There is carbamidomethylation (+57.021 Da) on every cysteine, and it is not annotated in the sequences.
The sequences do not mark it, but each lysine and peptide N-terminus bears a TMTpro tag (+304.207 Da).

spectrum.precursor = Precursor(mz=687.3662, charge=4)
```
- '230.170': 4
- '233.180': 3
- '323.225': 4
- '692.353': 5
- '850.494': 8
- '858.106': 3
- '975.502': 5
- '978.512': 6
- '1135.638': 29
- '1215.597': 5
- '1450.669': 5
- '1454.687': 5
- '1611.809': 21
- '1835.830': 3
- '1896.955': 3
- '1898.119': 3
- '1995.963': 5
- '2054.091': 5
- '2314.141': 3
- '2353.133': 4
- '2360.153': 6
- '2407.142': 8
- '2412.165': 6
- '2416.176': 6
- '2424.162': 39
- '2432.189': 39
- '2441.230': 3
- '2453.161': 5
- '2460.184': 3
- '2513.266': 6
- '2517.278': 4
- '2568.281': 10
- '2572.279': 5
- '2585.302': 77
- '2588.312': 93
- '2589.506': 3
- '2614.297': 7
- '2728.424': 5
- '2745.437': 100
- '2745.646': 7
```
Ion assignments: [(692.353, "b5"), (850.494, "y6"), (1135.638, "y8"), (1611.809, "b10"), (1896.955, "b12")]
Shortlist:
#1 SAGGDENKEN(deam)ERPSAGSK (55%)
Measured neutral mass: 2745.436 Da

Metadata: This one is from Rattus norvegicus. Sample conditions: material: hippocampus; time: aged (70 weeks old at start); tmt mix: ethanol gavage and water gavage rats; fraction: 17. The protease used was trypsin. Instrument | Q Exactive HF.